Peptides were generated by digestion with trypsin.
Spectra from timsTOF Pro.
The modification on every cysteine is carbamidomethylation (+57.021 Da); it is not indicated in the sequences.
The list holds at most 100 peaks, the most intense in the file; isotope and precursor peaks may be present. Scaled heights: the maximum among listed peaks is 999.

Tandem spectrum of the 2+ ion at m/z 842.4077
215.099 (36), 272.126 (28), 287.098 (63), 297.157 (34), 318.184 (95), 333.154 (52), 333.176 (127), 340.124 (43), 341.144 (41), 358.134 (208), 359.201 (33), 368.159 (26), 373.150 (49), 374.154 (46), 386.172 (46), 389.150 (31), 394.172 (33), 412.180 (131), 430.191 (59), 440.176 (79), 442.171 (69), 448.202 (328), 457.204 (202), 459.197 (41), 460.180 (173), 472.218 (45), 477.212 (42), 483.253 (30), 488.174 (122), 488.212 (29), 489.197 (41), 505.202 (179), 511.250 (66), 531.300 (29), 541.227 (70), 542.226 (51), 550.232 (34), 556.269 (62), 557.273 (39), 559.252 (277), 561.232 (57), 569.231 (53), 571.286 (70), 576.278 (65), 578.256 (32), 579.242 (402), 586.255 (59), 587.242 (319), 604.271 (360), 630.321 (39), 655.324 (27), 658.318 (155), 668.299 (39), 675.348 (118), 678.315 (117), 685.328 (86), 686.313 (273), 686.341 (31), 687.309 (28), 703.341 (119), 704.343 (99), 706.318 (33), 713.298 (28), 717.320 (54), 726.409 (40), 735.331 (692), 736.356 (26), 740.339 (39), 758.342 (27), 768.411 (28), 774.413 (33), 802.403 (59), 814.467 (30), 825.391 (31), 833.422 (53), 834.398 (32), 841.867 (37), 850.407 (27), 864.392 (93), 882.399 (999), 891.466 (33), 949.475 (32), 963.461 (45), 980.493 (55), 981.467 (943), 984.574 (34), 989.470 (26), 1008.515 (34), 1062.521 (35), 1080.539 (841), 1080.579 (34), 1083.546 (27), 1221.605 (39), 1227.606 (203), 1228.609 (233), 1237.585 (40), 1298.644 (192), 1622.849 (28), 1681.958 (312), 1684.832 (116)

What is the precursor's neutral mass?
1682.801 Da, which is the difference m/z − 1.00728 multiplied by 2.

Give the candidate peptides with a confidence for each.
VDGNAFVVFGVMDGEK
Certainty: 0.99
Competing matches: none close

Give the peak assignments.
333.176 y3 | 448.202 y4 | 579.242 y5 | 678.315 y6 | 735.331 y7 | 882.399 y8 | 981.467 y9 | 1080.539 y10 | 1227.606 y11 | 1298.644 y12 | 215.099 b2 | 272.126 b3 | 457.204 b5 | 604.271 b6 | 703.341 b7 | 802.403 b8 | 949.475 b9 | 430.191 y4-H2O | 561.232 y5-H2O | 717.320 y7-H2O | 864.392 y8-H2O | 963.461 y9-H2O | 1062.521 y10-H2O | 368.159 b4-H2O | 440.176 b5-NH3 | 586.255 b6-H2O | 587.242 b6-NH3 | 685.328 b7-H2O | 686.313 b7-NH3 | 989.470 b10-NH3 | 576.278 a6 | 675.348 a7 | 774.413 a8 | 287.098 internal-DGN | 333.154 internal-NAF | 358.134 internal-DGNA | 704.343 b7 M+1 | 1228.609 y11 M+1

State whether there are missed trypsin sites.
No site was missed.

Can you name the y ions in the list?
y3, y4, y5, y6, y7, y8, y9, y10, y11 and y12.

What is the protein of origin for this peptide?
Complement C3-like (LOC113097363, A0A6P6PBH0, Carassius auratus), residues 264 to 279.

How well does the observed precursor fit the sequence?
Calc. m/z 842.4060, error +2.0 ppm.